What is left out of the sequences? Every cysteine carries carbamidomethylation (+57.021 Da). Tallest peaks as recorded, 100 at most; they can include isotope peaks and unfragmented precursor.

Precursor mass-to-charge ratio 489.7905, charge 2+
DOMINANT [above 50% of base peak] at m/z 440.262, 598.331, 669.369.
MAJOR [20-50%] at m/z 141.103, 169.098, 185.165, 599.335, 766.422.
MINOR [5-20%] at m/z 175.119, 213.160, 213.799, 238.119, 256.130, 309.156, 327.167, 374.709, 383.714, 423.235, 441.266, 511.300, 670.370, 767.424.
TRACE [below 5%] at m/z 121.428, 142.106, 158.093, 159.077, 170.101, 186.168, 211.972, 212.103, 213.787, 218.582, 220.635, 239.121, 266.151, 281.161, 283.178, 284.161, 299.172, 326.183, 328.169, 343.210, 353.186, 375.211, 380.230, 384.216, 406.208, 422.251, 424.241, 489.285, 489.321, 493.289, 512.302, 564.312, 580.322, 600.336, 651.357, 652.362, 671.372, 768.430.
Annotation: internal PA-CO (141.103), internal PA-CO isotope (142.106), y1-NH3 (158.093), internal AS (159.077), internal PA (169.098), internal PA isotope (170.101), y1 (175.119), a2 (185.165), a2 isotope (186.168), b2 (213.160), internal PAS-H2O (238.119), internal PAS-H2O isotope (239.121), internal PAS (256.130), internal APP (266.151), y3-NH3 (326.183), internal PASA (327.167), internal PASA isotope (328.169), y3 (343.210), y8-H2O^2 (374.709), y8-H2O^2 isotope (375.211), y8^2 (383.714), y8^2 isotope (384.216), y4-H2O (422.251), y4-NH3 (423.235), y4-NH3 isotope (424.241), y4 (440.262), y4 isotope (441.266), y5 (511.300), y5 isotope (512.302), y6-H2O (580.322), y6 (598.331), y6 isotope (599.335), y6 2nd isotope (600.336), y7-H2O (651.357), y7-H2O isotope (652.362), y7 (669.369), y7 isotope (670.370), y7 2nd isotope (671.372), y8 (766.422), y8 isotope (767.424), y8 2nd isotope (768.430)
Putative peptide: LVPASAPPAR
How sure: very strong
Also possible: nothing close
Formula: C44H75N13O12; Intensity explained: 92%; Bonds covered: 7 of 9; Protein: Ribosomal oxygenase 1 (RIOX1, Q9H6W3); Position in protein: 122-131

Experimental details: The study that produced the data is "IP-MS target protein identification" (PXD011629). Monoclonal antibodies were used to immunoprecipitate their target proteins from cell culture extracts, maize or zebrafish tissue lysates. The specific bands, identified by comparison with a negative antibody control on SDS-PAGE and Western blot, were excised and analysed by LC-MS/MS to identify the antigen. The sample was digested using trypsin. Method used for fragmentation: HCD.